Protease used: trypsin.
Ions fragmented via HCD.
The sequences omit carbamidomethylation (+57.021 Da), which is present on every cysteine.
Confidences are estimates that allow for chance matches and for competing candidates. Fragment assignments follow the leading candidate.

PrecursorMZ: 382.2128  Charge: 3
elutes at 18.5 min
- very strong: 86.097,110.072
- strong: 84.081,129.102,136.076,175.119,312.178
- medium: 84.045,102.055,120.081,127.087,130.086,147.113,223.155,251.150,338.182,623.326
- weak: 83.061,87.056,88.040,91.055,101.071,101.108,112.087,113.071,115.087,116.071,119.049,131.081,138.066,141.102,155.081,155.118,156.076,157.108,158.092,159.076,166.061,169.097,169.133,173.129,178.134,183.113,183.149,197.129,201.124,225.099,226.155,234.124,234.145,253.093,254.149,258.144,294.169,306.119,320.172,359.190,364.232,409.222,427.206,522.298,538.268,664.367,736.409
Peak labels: 175.119 [y1], 312.178 [y2], 427.206 [y3], 623.326 [y5], 736.409 [y6], 159.076 [b2], 409.222 [b4], 522.298 [b5], 157.108 [y1-H2O], 158.092 [y1-NH3], 294.169 [y2-H2O], 254.149 [b3-H2O], 131.081 [a2], 320.172 [int SIH-H2O], 338.182 [int SIH], 364.232 [int IHL], 86.097 [L/I immonium], 88.040 [D immonium], 110.072 [H immonium], 112.087 [R-NH3 immonium]
Rank 1: ASIHLPVDHR [confident]
Modifications: none; Formula: C50H81N17O14; Bonds covered: 6 of 9; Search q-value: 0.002; Observed mass: 1143.617 Da